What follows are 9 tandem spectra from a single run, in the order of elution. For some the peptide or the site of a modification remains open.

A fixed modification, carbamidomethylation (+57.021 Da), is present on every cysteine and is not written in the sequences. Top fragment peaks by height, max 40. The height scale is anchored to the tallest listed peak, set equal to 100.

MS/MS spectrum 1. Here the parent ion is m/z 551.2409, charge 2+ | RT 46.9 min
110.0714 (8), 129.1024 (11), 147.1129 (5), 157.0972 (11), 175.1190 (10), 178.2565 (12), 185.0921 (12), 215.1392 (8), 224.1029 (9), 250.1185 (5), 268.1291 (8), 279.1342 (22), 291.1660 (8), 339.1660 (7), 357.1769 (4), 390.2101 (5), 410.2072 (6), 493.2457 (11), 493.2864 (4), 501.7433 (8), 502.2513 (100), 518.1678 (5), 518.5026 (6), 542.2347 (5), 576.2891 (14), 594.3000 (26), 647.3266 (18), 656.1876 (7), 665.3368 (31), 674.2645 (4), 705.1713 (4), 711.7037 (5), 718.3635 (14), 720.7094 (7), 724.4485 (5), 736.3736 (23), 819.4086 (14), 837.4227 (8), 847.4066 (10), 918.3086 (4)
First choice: SPT[+79.9663]AAGFSQR, 50%; else S[+79.9663]PTAAGFSQR, 40%; else SPTAAGFS[+79.9663]QR, 10%
Identified fragments (best match): 157.0972 = a2; 175.1190 = y1; 185.0921 = b2; 268.1291 = b3-H3PO4; 339.1660 = b4-H3PO4; 390.2101 = y3; 410.2072 = b5-H3PO4; 502.2513 = prec-H3PO4++; 542.2347 = prec-H2O++; 576.2891 = y5-H2O; 594.3000 = y5; 647.3266 = y6-H2O; 665.3368 = y6; 718.3635 = y7-H2O; 736.3736 = y7; 819.4086 = y8-H3PO4

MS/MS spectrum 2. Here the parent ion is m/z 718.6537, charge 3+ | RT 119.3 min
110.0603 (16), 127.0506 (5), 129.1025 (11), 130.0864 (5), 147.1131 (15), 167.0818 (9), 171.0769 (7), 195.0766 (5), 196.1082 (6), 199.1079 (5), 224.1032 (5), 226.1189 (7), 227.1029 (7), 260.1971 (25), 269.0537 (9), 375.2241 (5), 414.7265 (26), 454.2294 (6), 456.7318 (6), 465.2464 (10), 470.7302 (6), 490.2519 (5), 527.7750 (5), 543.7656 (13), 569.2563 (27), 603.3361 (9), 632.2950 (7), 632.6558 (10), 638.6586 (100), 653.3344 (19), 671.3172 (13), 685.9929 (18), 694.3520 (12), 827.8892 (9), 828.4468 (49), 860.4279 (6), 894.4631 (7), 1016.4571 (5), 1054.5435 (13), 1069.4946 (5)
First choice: TS[+79.9663]PLKDNPS[+79.9663]PEPQLDDIK, 85%; else none of these, 15%
Matched intensity: 47%
Identified fragments: 129.1025 = y1-H2O; 130.0864 = y1-NH3; 147.1131 = y1; 171.0769 = b2-H3PO4; 260.1971 = y2; 269.0537 = b2; 375.2241 = y3; 414.7265 = y7++; 454.2294 = PQLD internal; 470.7302 = y8-NH3++; 490.2519 = y4; 527.7750 = y9++; 569.2563 = PQLDD internal; 603.3361 = y5; 685.9929 = prec-H3PO4+++; 828.4468 = y7; 894.4631 = y16-H3PO4++; 1054.5435 = y9

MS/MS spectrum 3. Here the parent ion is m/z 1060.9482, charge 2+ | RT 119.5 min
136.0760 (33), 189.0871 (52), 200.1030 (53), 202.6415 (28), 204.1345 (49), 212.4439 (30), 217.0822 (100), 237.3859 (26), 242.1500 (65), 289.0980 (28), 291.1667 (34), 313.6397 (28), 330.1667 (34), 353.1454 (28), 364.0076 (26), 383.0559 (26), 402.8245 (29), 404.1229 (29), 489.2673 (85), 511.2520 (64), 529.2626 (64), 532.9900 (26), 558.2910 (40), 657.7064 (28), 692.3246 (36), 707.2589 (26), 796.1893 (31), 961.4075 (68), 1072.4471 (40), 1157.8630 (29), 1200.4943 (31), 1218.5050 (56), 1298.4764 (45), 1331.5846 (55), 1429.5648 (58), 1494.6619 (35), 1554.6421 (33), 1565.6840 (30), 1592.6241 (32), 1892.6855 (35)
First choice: SELQAYIEQCQDS[+79.9663]PTSGK, 99%
Matched intensity: 70%
Identified fragments: 136.0760 = immonium Y; 189.0871 = a2; 200.1030 = QA internal; 204.1345 = y2; 217.0822 = b2; 242.1500 = LQ internal; 289.0980 = QC internal; 291.1667 = y3; 330.1667 = b3; 404.1229 = CQD internal; 489.2673 = y5; 511.2520 = b5-H2O; 529.2626 = b5; 558.2910 = y6-H3PO4; 692.3246 = b6; 961.4075 = y9-H3PO4; 1218.5050 = y11-H3PO4; 1298.4764 = y11-H2O; 1331.5846 = y12-H3PO4; 1429.5648 = y12; 1494.6619 = y13-H3PO4; 1565.6840 = y14-H3PO4; 1592.6241 = y13

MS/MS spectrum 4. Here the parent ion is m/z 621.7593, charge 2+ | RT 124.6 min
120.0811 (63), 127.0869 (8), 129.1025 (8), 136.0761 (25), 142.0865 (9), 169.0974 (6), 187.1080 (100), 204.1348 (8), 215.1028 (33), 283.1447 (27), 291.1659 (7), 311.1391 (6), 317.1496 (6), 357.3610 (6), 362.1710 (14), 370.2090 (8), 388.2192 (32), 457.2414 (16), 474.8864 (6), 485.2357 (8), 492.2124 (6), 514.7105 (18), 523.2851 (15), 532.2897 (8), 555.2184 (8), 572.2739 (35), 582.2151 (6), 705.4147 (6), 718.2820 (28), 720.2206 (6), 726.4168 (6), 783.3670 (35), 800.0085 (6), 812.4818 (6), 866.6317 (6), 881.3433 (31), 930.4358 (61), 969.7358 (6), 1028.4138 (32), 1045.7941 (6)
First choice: DVFYYS[+79.9663]PSGK, 99%
Matched intensity: 77%
Identified fragments: 120.0811 = immonium F; 129.1025 = y1-H2O; 136.0761 = immonium Y; 187.1080 = a2; 204.1348 = y2; 215.1028 = b2; 283.1447 = FY-CO internal; 291.1659 = y3; 311.1391 = FY internal; 362.1710 = b3; 370.2090 = y4-H2O; 388.2192 = y4; 457.2414 = y5-H3PO4; 514.7105 = y8++; 555.2184 = y5; 718.2820 = y6; 783.3670 = y7-H3PO4; 881.3433 = y7; 930.4358 = y8-H3PO4; 1028.4138 = y8

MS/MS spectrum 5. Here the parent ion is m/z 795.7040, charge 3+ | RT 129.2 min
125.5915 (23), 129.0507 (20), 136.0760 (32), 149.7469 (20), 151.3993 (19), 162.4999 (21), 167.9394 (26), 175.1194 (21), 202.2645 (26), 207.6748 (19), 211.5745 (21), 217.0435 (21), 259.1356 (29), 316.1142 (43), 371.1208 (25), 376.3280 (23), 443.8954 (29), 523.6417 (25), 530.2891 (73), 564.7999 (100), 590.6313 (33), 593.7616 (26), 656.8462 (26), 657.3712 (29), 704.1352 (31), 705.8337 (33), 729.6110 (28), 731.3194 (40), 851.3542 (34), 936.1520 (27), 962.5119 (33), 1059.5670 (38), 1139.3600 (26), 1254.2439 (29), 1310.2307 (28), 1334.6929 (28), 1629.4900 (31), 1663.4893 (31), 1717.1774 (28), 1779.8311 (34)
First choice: EADMSSIQIPSS[+79.9663]PPAHGSPQLR, 80%; else EADMSSIQIPS[+79.9663]SPPAHGSPQLR, 5%
Identified fragments (best match): 175.1194 = y1; 316.1142 = b3; 530.2891 = y10++; 564.7999 = y11-H3PO4++; 656.8462 = y13-H3PO4++; 657.3712 = y6; 705.8337 = y13++; 962.5119 = y9; 1059.5670 = y10

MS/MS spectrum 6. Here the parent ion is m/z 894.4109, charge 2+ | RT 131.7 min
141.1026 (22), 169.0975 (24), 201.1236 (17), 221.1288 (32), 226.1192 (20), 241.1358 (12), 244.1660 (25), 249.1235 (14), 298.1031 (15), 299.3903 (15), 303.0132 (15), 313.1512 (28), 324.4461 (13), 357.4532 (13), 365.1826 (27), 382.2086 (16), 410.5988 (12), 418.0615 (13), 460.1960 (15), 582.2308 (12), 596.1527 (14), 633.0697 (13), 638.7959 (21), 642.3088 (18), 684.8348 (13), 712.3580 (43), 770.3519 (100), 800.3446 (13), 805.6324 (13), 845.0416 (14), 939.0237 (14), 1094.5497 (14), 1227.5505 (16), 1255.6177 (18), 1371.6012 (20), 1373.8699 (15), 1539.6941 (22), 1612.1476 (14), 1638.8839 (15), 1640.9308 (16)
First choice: TFPAGSSLEEASLSS[+79.9663]PK, 65%; else TFPAGSSLEEASLS[+79.9663]SPK, 10%; else TFPAGSSLEEAS[+79.9663]LSSPK, 10%
Identified fragments (best match): 221.1288 = a2; 226.1192 = PAG internal; 244.1660 = y2; 249.1235 = b2; 313.1512 = PAGS internal; 770.3519 = y15++; 1227.5505 = y11; 1371.6012 = y13; 1539.6941 = y15

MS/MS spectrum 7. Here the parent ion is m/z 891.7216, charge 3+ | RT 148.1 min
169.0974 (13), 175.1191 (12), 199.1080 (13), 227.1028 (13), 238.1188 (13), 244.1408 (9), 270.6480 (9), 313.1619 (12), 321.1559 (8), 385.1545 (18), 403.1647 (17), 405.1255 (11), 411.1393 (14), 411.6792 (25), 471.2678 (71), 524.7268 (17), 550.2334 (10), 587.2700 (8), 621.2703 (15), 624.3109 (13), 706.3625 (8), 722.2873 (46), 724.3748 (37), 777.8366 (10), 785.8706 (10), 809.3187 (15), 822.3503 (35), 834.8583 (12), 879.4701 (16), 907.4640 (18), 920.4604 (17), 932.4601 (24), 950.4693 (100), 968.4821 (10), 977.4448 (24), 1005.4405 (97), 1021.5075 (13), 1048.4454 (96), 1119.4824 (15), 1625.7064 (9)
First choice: SRS[+79.9663]PVDSPVPASM[+15.9949]FAPEPSS[+79.9663]PGAAR, 90%; else SRS[+79.9663]PVDSPVPASM[+15.9949]FAPEPS[+79.9663]SPGAAR, 5%
Matched intensity: 87%
Identified fragments (best match): 169.0974 = PA internal; 175.1191 = y1; 199.1080 = PE-CO internal; 227.1028 = PE internal; 244.1408 = b2; 270.6480 = y6-H3PO4++; 313.1619 = b3-H3PO4; 403.1647 = y8-NH3++; 411.1393 = b3; 411.6792 = y8++; 471.2678 = y5; 524.7268 = y10++; 550.2334 = PASM[+15.9949]F internal; 587.2700 = b11++; 621.2703 = PASM[+15.9949]FA internal; 624.3109 = b6-H3PO4; 722.2873 = b6; 724.3748 = y8-H3PO4; 777.8366 = b14++; 785.8706 = y16-H3PO4++; 809.3187 = b7; 822.3503 = y8; 834.8583 = y16++; 907.4640 = b9-H3PO4; 950.4693 = y10-H3PO4; 977.4448 = a9; 1005.4405 = b9; 1021.5075 = y11-H3PO4; 1048.4454 = y10; 1119.4824 = y11; 1625.7064 = b15

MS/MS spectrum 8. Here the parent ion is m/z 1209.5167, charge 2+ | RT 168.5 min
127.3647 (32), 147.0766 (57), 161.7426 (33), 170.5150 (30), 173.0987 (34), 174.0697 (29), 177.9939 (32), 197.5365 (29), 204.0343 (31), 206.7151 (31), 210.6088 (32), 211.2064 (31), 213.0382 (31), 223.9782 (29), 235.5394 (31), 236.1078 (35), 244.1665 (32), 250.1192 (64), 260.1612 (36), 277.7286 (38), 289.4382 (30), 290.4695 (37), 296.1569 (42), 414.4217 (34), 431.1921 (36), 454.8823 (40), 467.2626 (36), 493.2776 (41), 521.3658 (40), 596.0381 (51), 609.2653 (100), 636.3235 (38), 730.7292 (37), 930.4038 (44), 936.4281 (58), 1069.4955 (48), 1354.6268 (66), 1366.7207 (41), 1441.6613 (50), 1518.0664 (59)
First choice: YSPTS[+79.9663]PTYSPTSPVYTPTS[+79.9663]PK, 45%; else YSPTSPTYS[+79.9663]PTSPVYTPTS[+79.9663]PK, 10%; else YSPTSPT[+79.9663]YSPTSPVYTPTS[+79.9663]PK, 10%; else YS[+79.9663]PTSPTYSPTSPVYTPTS[+79.9663]PK, 5%; else none of these, 30%
Identified fragments (best match): 244.1665 = y2; 431.1921 = b4-H2O; 609.2653 = y5; 936.4281 = y17-H3PO4++; 1069.4955 = y9; 1354.6268 = y12; 1441.6613 = y13

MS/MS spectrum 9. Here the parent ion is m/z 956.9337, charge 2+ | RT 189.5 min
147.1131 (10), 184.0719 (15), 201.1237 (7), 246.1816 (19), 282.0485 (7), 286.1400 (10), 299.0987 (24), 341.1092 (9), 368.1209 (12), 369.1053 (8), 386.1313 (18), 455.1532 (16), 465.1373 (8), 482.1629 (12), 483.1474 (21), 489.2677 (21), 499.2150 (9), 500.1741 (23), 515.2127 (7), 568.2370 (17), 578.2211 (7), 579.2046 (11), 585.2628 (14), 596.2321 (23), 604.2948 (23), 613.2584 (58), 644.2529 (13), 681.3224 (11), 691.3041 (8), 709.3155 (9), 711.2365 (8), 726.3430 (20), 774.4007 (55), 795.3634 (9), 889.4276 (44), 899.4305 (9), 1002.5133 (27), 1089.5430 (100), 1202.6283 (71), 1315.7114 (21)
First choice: NS[+79.9663]DSNLLSLDGLDNEVK, 95%
Matched intensity: 71%
Identified fragments: 147.1131 = y1; 184.0719 = b2-H3PO4; 201.1237 = LS internal; 246.1816 = y2; 282.0485 = b2; 286.1400 = LDG internal; 299.0987 = b3-H3PO4; 386.1313 = b4-H3PO4; 489.2677 = y4; 500.1741 = b5-H3PO4; 604.2948 = y5; 613.2584 = b6-H3PO4; 711.2365 = b6; 726.3430 = b7-H3PO4; 774.4007 = y7; 889.4276 = y8; 1002.5133 = y9; 1089.5430 = y10; 1202.6283 = y11; 1315.7114 = y12

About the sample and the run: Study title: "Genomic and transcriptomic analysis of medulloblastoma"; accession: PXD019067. Sample from Mus musculus. The study asks how loss of the nuclear-envelope phosphatase CTDNEP1 drives MYC-amplified medulloblastoma. Label-free phosphoproteomics compared primary cerebellar neural progenitor cells from Ctdnep1 conditional knockout mice with control mice to find candidate CTDNEP1 substrates. Conditions of this sample: material: cerebellar neural progenitor cells (primary culture); extract: phosphopeptides. Protease: trypsin. Instrument for these spectra: LTQ Orbitrap Elite.